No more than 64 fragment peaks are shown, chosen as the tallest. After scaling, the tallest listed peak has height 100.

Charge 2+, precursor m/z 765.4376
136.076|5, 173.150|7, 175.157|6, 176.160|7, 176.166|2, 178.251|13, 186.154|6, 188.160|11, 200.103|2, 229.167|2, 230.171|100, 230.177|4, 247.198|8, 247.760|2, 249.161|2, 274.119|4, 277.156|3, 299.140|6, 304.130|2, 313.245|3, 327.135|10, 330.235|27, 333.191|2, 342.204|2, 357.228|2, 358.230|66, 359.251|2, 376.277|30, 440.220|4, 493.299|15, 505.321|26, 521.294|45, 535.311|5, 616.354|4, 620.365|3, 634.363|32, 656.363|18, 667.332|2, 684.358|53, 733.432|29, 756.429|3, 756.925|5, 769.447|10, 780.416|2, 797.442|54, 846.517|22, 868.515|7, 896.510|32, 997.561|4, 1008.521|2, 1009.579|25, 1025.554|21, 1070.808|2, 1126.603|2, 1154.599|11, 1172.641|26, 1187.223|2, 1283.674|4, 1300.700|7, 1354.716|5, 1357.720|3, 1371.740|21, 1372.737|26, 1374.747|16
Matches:
- (tmt)-QYYLVEEK(tmt), high
Formula: C66[13C]8H114N12[15N]2O20 | Calculated monoisotopic mass: 1528.8543 Da | Error: +4.2 ppm | Bonds covered: 7 of 7 | Residues whose order the peaks leave open: none
Peak labels:
136.076 imm. Y
230.171 whole tag
249.161 internal YL-CO
277.156 internal YL
299.140 internal YY-CO
327.135 internal YY
330.235 a1
342.204 internal LVE
358.230 b1
359.251 y1-NH3
376.277 y1
440.220 internal YYL
493.299 a2
505.321 y2
521.294 b2
616.354 y3-H2O
634.363 y3
656.363 a3
667.332 b3-NH3
684.358 b3
733.432 y4
756.429 precursor-H2O²⁺
756.925 precursor-NH3²⁺
769.447 a4
780.416 b4-NH3
797.442 b4
846.517 y5
868.515 a5
896.510 b5
997.561 a6
1008.521 b6-NH3
1009.579 y6
1025.554 b6
1126.603 a7
1154.599 b7
1172.641 y7

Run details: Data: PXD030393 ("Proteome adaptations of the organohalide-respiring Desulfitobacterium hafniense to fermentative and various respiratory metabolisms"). Sample source (organism): Desulfitobacterium hafniense DCB-2. Sample details: strain: DCB-2; material: cells; extract: OFF-Gel peptide fraction; fraction: 03. Proteins were digested with trypsin. Acquired on Orbitrap Fusion Lumos with HCD.